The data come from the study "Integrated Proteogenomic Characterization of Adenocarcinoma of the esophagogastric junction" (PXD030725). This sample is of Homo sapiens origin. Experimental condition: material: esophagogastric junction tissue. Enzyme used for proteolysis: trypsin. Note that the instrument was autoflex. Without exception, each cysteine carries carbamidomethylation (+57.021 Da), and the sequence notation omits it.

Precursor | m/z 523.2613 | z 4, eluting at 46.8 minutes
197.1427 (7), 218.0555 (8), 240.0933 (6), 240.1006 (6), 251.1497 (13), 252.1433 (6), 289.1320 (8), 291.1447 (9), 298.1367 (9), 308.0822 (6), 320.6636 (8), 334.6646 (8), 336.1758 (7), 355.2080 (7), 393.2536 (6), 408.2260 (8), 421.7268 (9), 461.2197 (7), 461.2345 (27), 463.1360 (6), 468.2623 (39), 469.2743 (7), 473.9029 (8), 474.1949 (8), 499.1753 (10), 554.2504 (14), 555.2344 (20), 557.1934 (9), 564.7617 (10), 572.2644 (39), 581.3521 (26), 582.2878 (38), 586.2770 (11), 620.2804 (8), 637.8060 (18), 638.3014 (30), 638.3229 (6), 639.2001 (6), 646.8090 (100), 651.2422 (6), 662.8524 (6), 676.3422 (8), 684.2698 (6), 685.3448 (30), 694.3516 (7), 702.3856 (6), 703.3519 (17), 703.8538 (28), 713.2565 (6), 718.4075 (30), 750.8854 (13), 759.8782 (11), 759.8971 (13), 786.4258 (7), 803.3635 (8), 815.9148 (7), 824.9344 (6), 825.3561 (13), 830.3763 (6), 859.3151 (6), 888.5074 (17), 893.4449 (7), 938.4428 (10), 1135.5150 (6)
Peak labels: 468.26 y4 | 581.35 y5 | 718.41 y6 | 888.51 y8 | 582.29 y10(2+) | 646.81 y11(2+) | 703.35 y12(2+) | 759.90 y13(2+) | 572.26 b5 | 685.34 b6 | 637.81 y11-H2O(2+) | 638.30 y11-NH3(2+) | 694.35 y12-H2O(2+) | 750.89 y13-H2O(2+) | 298.14 b3-H2O | 554.25 b5-H2O | 555.23 b5-NH3 | 251.15 internal IH | 703.85 y12(2+) 13C
Best hit: VSEQQLLEDCGIHLGVHR
Confidence: 90%
Formula: C88H144N28O29S; Calculated mass: 2089.0375 Da; Precursor error: -10.2 ppm; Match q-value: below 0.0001; Organism: Homo sapiens; Measured neutral mass: 2089.016 Da